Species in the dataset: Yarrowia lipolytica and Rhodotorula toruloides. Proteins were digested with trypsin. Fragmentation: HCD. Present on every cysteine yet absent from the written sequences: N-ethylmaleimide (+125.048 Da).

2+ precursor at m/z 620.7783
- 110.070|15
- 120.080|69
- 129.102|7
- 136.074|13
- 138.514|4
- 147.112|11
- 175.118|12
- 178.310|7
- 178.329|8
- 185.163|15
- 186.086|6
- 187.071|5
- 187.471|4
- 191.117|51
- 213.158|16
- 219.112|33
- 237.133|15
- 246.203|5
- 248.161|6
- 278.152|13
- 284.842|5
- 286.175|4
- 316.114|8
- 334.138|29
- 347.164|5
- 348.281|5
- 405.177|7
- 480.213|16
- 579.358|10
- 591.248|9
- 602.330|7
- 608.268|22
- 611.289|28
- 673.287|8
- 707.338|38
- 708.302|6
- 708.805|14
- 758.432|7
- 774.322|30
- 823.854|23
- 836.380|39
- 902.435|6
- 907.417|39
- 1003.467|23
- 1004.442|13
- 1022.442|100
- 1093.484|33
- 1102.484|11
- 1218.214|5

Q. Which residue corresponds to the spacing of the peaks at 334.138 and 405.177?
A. Taking the difference yields 71.039, in agreement with alanine (A), residue mass 71.037.

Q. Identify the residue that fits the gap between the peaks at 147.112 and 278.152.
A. It works out to 131.040, which fits methionine (M) (residue mass 131.040).

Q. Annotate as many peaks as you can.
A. 147.11 [y1 +K], 278.15 [y2 +M], 480.21 [y4 +SD], 608.27 [y5 +Q], 707.34 [y6 +V], 836.38 [y7 +E], 907.42 [y8 +A], 1022.44 [y9 +D], 1093.48 [y10 +A], 219.11 [b2 +FA], 334.14 [b3 +D], 405.18 [b4 +A], 129.10 [y1-18], 591.25 [y5-17], 1004.44 [y9-18], 191.12 [a2], 187.07 [internal AD], 316.11 [internal DAE], 120.08 [imm F]

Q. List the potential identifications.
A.
  FADAEVQSDMK	99%